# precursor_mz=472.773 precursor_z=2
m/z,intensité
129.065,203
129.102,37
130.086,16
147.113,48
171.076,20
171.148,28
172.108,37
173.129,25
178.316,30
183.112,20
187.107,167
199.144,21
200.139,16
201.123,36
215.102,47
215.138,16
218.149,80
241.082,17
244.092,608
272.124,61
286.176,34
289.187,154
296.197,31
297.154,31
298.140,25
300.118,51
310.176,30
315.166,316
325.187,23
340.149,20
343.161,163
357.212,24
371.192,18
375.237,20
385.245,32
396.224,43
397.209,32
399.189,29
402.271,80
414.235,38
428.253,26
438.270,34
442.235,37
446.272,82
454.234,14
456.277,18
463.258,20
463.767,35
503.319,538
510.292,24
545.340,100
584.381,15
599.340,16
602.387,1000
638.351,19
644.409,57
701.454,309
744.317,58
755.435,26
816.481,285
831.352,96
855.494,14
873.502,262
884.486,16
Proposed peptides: {"AGDVVTIAAK": "99%"}
Mods: none
Chemical formula: C41H73N11O14
Theoretical neutral mass: 943.5338 Da
Share of listed intensity explained: 81%
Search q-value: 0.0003
Stretches of unproven order: none
What each peak is:
129.07 → b2
129.10 → y1-H2O
130.09 → y1-NH3
147.11 → y1
171.15 → int VV-CO
187.11 → int DV-CO
199.14 → int VV
200.14 → y2-H2O
201.12 → y2-NH3
215.10 → int DV
215.14 → int TI
218.15 → y2
244.09 → b3
272.12 → int GDV
286.18 → int TIA
289.19 → y3
315.17 → a4
343.16 → b4
357.21 → int TIAA
371.19 → int GDVV
385.25 → y4-NH3
402.27 → y4
428.25 → y9-H2O(2+)
463.77 → p-H2O(2+)
503.32 → y5
584.38 → y6-H2O
602.39 → y6
638.35 → b7-H2O
701.45 → y7
816.48 → y8
855.49 → y9-H2O
873.50 → y9

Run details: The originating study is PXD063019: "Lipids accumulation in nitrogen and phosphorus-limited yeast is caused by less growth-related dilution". The study's record names Yarrowia lipolytica and Rhodotorula toruloides. The sample: strain: IFO0880; material: cells; method: label-free data-dependent acquisition, Orbitrap Fusion Lumos. enzyme=trypsin. Ion dissociation was performed by HCD.